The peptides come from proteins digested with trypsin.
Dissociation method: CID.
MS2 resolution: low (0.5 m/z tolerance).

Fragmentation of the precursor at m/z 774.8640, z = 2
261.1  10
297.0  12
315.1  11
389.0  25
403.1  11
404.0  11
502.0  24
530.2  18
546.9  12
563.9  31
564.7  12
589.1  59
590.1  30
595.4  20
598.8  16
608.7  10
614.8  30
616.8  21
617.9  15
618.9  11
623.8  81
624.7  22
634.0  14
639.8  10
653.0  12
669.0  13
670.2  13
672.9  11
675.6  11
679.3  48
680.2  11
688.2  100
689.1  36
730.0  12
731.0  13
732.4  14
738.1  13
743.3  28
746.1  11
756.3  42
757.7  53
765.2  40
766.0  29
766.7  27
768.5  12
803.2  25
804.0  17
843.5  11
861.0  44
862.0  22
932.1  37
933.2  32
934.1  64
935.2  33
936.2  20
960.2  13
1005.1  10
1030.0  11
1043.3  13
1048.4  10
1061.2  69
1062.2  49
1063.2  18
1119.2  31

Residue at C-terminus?
Lysine (K)

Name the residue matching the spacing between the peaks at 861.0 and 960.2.
With a residue mass of 99.1, valine (V) matches the gap of 99.2.

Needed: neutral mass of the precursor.
1547.713 Da, found by subtracting 1.00728 from the m/z and multiplying the difference by 2.

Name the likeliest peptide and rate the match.
(+42.01)-MEGKEEDVSLGANK (confident, 99%)

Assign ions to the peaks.
261.1	y2+
389.0	y4+
502.0	y5+
589.1	y6+
688.2	y7+
803.2	y8+
932.1	y9+
1061.2	y10+
623.8	y12++
746.1	b6+
861.0	b7+
960.2	b8+
670.2	y7-H2O+
1043.3	y10-H2O+
590.1	y6+ M+1
689.1	y7+ M+1
862.0	b7+ M+1
1062.2	y10+ M+1

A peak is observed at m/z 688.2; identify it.
That's y7+ at m/z 688.2, in other words the last 7 residues (VSLGANK), charge 1+.

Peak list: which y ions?
y2, y4, y5, y6, y7, y8, y9, y10 and y12.

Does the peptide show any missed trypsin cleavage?
n = 1; after K4.